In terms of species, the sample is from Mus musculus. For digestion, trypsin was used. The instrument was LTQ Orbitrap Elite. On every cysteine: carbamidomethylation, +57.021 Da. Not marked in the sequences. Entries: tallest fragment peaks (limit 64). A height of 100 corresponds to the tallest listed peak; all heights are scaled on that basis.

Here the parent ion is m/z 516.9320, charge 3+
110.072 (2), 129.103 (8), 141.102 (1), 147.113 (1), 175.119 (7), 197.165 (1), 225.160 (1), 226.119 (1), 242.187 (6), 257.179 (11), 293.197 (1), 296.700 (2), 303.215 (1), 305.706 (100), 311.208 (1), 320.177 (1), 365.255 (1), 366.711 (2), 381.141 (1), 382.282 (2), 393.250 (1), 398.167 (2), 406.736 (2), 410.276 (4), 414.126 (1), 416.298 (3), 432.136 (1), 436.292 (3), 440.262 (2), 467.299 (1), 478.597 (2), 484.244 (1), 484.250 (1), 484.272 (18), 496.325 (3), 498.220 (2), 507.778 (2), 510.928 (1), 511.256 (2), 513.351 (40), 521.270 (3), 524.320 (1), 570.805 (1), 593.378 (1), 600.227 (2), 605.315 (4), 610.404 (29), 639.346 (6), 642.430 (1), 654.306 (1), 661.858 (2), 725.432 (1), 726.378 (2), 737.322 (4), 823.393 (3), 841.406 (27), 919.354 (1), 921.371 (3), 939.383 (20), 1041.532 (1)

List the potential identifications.
1) KLS(ph)VGGDSDPPLKR (prob. 99%)

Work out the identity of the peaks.
175.12 = y1 +R; 303.22 = y2 +K; 416.30 = y3 +L; 513.35 = y4 +P; 257.18 = y4 2+; 610.40 = y5 +P; 305.71 = y5 2+; 725.43 = y6 +D; 406.74 = y7 2+ +S; 1041.53 = y10 +GGD; 521.27 = y10 2+; 570.81 = y11 2+ +V; 654.31 = y12 2+ +S(ph); 242.19 = b2 +KL; 737.32 = b7; 939.38 = b9 +SD; 496.33 = y4-NH3; 593.38 = y5-NH3; 484.24 = y9-NH3 2+; 605.32 = y12-H3PO4 2+; 661.86 = y13-H3PO4 2+; 225.16 = b2-NH3; 311.21 = b3-H3PO4; 410.28 = b4-H3PO4; 467.30 = b5-H3PO4; 524.32 = b6-H3PO4; 639.35 = b7-H3PO4; 320.18 = b7-H3PO4 2+; 726.38 = b8-H3PO4; 841.41 = b9-H3PO4; 921.37 = b9-H2O; 484.27 = p-H3PO4 3+; 510.93 = p-H2O 3+; 511.26 = p-NH3 3+; 436.29 = internal PPLK

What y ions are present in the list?
y1, y2, y3, y4, y5, y6, y7, y10, y11 and y12.